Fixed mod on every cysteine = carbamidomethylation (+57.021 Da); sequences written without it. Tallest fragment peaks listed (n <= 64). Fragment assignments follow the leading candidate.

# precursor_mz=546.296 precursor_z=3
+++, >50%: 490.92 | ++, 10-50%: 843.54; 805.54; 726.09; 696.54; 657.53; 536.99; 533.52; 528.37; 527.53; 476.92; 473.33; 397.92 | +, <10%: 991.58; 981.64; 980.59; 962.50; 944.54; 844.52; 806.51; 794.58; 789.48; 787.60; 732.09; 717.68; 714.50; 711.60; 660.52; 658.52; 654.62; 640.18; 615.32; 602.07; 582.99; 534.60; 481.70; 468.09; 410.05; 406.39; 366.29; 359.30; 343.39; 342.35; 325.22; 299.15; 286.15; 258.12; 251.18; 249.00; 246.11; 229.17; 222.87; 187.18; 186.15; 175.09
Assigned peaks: 175.09 (y1 +R), 359.30 (y3 +LA), 473.33 (y4 +N), 657.53 (y6 +IA), 794.58 (y7 +H), 397.92 (y7++), 615.32 (b5), 714.50 (b6 +V), 843.54 (b7 +E), 980.59 (b8 +H), 490.92 (b8++), 582.99 (b10++ +IA), 732.09 (b13++ +NLA), 342.35 (y3-NH3), 696.54 (b12++ or b6-H2O), 658.52 (y6 M+1), 844.52 (b7 M+1), 981.64 (b8 M+1)
Best candidate: VTREEVEHIANLAR, very strong, 99%
PTMs: none; Elemental formula: C69H117N23O23; Matched intensity: 56%; Bonds covered: 7 of 13; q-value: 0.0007; From protein: Aspartyl/glutamyl-tRNA(Asn/Gln) amidotransferase subunit C (gatC, A6QIC9); Residues whose order the peaks leave open: V1-E5, I9-A10, L12-A13

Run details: Species of origin: Staphylococcus aureus subsp. aureus str. Newman. Conditions of this sample: strain: Newman; material: cells; medium: chemically defined medium without methionine; treatment: methionine addition after methionine deprivation; dose: 10 mM methionine. Peptides were produced with trypsin as the protease. Fragment tolerance: 0.5 m/z.